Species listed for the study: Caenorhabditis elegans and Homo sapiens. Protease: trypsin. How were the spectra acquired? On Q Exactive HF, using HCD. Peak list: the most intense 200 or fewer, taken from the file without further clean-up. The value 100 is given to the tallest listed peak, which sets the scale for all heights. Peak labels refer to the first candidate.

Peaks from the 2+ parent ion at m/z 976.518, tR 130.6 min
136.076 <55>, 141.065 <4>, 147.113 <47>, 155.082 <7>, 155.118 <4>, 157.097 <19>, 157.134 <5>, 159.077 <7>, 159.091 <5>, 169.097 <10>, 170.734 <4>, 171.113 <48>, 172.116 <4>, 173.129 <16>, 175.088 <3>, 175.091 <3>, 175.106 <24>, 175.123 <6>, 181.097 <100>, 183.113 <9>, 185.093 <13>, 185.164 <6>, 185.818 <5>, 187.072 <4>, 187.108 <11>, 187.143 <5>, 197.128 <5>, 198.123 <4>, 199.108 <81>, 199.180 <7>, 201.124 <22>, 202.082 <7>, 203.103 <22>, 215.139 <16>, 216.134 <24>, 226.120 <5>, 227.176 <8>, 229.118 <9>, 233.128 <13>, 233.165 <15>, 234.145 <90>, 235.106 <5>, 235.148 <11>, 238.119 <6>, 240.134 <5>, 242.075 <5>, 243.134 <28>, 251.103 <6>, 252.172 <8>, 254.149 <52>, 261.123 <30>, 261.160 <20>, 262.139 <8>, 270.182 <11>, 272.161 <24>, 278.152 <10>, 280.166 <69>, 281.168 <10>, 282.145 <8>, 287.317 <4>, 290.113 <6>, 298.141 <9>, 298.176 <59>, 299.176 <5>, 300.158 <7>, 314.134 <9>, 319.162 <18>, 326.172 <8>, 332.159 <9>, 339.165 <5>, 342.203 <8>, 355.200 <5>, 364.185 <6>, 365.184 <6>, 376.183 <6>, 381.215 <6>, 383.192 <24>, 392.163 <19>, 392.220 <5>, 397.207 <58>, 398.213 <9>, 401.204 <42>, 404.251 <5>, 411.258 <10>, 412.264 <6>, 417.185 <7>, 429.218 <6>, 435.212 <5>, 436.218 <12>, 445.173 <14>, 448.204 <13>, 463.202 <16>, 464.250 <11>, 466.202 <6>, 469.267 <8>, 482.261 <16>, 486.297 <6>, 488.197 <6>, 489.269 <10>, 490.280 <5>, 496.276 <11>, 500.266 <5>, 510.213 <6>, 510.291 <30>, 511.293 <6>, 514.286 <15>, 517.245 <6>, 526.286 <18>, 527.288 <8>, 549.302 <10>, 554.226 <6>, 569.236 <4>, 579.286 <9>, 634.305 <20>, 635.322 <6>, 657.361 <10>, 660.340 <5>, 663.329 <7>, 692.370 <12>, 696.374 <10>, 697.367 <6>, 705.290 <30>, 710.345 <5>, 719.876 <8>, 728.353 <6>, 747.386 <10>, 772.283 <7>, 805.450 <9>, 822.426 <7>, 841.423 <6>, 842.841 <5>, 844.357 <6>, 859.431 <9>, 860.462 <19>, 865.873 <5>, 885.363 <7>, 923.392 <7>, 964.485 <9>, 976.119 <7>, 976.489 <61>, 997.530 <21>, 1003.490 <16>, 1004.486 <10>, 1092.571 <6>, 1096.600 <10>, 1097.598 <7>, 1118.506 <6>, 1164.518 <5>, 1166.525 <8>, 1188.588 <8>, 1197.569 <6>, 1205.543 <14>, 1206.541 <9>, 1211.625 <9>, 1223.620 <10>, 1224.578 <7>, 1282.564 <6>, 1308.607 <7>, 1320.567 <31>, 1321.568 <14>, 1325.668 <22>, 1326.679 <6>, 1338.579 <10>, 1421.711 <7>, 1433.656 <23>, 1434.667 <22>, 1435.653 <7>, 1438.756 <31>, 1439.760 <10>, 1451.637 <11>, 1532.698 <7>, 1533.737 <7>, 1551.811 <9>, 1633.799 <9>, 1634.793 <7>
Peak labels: y1 at 147.11 | y2 at 262.14 | y3 at 319.16 | y4 at 448.20 | y5 at 634.31 | y6 at 747.39 | y7 at 860.46 | y8 at 997.53 | y9 at 1096.60 | y10 at 1211.63 | y11 at 1325.67 | y11^2+ at 663.33 | y12 at 1438.76 | y12^2+ at 719.88 | b2 at 159.08 | b3 at 272.16 | b4 at 401.20 | b5 at 514.29 | b10 at 1092.57 | y12-17 at 1421.71 | b2-18 at 141.07 | b3-18 at 254.15 | b4-18 at 383.19 | b5-18 at 496.28 | int. NDVH at 466.20 | int. K(cm)EGD at 488.20 | y9 M+1 at 1097.60 | y11 M+1 at 1326.68 | y12 M+1 at 1439.76
Sequence: GTIEILNDVHLIK(cm)EGDK
Match probability: 0.75
Not ruled out: something else (confidence 0.25)
Measured neutral mass: 1951.021 Da